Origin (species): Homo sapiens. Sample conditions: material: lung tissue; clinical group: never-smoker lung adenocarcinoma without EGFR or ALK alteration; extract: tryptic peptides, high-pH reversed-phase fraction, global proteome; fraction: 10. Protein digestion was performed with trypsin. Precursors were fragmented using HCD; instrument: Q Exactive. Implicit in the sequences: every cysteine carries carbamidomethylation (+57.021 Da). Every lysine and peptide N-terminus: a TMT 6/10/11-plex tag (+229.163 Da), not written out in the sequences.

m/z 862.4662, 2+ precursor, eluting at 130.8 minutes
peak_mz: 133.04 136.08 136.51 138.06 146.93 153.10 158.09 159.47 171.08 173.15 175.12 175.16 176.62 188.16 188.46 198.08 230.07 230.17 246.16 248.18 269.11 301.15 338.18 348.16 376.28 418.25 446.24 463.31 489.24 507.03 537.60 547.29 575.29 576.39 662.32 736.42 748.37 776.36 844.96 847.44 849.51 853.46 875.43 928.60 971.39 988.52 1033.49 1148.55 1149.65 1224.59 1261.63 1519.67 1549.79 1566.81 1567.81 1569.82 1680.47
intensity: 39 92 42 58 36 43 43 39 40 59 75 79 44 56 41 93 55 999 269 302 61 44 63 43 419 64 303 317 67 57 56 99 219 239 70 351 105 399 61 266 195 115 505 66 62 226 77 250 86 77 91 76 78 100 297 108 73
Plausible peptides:
1. SEESNVLCLSK (99%)
Modifications: only the fixed ones
Precursor mass error: -2.9 ppm
Backbone bonds with an ion: 9 of 10
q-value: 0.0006
Protein match: Elongation factor 2 (EEF2, P13639)
Residues: 584-594
Species: Homo sapiens
Cleavage: one end was not made by the enzyme
Order not fixed by the main ion series: S1-E2
Ion assignments:
m/z 133.04: immonium C(cam)
m/z 230.17: intact tag
m/z 301.15: int(SNV)
m/z 376.28: y1
m/z 418.25: a2
m/z 446.24: b2
m/z 463.31: y2
m/z 547.29: a3
m/z 575.29: b3
m/z 576.39: y3
m/z 662.32: b4
m/z 736.42: y4
m/z 748.37: a5
m/z 776.36: b5
m/z 847.44: a6
m/z 849.51: y5
m/z 853.46: precursor-H2O++
m/z 875.43: b6
m/z 988.52: b7
m/z 1148.55: b8
m/z 1149.65: y8
m/z 1261.63: b9